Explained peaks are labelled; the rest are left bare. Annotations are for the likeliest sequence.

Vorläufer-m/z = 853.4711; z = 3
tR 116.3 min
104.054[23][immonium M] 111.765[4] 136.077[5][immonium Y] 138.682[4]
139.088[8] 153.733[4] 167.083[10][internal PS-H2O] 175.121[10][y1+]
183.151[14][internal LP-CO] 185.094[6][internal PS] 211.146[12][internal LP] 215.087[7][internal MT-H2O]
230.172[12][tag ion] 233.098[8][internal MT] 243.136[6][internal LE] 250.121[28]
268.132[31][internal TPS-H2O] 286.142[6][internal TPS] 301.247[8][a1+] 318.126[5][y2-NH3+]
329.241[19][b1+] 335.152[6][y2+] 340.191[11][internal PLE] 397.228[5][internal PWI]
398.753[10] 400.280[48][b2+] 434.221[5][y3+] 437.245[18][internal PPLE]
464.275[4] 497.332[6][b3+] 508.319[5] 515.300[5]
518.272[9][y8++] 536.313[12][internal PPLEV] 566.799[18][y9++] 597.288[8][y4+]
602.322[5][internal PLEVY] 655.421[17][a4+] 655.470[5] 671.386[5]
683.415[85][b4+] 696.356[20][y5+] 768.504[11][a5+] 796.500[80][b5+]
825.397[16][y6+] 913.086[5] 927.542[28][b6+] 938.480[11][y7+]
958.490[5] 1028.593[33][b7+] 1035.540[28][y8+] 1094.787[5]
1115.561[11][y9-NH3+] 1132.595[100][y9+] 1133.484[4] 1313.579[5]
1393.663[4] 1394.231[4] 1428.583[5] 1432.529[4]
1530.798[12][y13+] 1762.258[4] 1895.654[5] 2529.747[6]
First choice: [TMT6plex]-VAPWIMTPSTLPPLEVYVC[Carbamidomethyl]R (99%)
Modifications: a TMT 6/10/11-plex tag on the N-terminus and carbamidomethylation on C19 | Formula: C116[13C]4H189N26[15N]O30S2 | Monoisotopic mass: 2557.3640 Da | Bond coverage: 16 of 19 | Observed mass: 2557.391 Da | Residues whose order the peaks leave open: P8-L11

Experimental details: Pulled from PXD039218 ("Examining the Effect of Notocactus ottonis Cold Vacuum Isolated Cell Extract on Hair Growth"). The digest was prepared with trypsin. Acquisition: HCD on Q Exactive.